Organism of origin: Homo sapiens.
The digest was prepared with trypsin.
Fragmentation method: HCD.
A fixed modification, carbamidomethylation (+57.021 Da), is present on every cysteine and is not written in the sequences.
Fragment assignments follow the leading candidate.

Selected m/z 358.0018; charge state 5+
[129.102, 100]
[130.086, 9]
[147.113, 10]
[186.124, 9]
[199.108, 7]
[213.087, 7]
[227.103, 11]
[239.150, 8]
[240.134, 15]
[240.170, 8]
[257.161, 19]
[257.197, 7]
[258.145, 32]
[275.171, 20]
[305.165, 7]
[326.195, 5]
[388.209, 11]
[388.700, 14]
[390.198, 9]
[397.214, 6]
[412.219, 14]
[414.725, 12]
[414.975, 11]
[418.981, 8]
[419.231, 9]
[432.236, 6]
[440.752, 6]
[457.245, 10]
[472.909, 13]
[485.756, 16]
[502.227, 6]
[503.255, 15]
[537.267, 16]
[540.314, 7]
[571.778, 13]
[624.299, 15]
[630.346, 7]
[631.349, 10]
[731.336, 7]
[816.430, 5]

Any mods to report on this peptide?
No, none.

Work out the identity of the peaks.
147.11 is y1 +K; 275.17 is y2 +Q; 390.20 is y3 +D; 537.27 is y4 +F; 397.21 is y6^2 +QK; 503.26 is y8^2 +PD; 472.91 is y12^3; 129.10 is y1-H2O; 130.09 is y1-NH3; 257.16 is y2-H2O; 258.15 is y2-NH3; 388.21 is y6-H2O^2; 388.70 is y6-NH3^2; 412.22 is internal-KPEG; 624.30 is internal-PEGKPD; 731.34 is internal-PDQKFD

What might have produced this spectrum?
* IKKPEGKPDQKFDQK (0.99)